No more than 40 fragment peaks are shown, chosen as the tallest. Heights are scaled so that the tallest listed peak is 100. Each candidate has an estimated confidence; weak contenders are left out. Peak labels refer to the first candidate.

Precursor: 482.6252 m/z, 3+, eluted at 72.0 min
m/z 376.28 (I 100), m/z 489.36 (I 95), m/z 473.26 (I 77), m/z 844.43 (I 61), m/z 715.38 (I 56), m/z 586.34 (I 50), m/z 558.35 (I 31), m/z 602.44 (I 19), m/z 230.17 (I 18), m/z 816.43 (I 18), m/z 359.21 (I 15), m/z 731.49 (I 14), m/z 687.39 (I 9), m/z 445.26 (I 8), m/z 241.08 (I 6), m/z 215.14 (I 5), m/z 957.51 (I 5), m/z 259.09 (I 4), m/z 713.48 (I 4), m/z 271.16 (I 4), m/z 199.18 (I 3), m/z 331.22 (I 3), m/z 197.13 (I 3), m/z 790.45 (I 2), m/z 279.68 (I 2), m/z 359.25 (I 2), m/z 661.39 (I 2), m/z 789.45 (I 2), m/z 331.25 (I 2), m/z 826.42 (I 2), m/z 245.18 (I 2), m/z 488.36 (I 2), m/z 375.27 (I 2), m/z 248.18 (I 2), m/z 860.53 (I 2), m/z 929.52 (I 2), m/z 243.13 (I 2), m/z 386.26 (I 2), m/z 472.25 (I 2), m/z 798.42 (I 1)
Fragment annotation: 376.28 y(1) | 489.36 y(2) | 245.18 y(2)^2+ | 602.44 y(3) | 731.49 y(4) | 860.53 y(5) | 359.21 b(1) | 473.26 b(2) | 586.34 b(3) | 715.38 b(4) | 844.43 b(5) | 957.51 b(6) | 359.25 y(1)-NH3 | 713.48 y(4)-H2O | 826.42 b(5)-H2O | 331.22 a(1) | 445.26 a(2) | 558.35 a(3) | 687.39 a(4) | 816.43 a(5) | 929.52 a(6) | 215.14 int. IE-CO | 241.08 int. EE-H2O | 243.13 int. IE | 259.09 int. EE | 230.17 cleaved tag
Candidate peptides:
1. [+229.1629]-ENIEEIIK[+229.1629] [99%]
Mods: a TMT 6/10/11-plex tag on the N-terminus and a TMT 6/10/11-plex tag on K8 | Error: -0.4 ppm | Share of listed intensity explained: 95% | Protein: alanine transaminase (Alat, Q9VYD9) | Protein positions: 333-340 | Protein's organism: Drosophila melanogaster | Measured neutral mass: 1444.854 Da | Residues the ladder does not order: none

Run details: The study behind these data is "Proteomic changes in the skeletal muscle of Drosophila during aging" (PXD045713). Species of origin: Drosophila melanogaster. Digestion enzyme: trypsin. The fragmentation method was HCD, and the measurements were made on Orbitrap Fusion.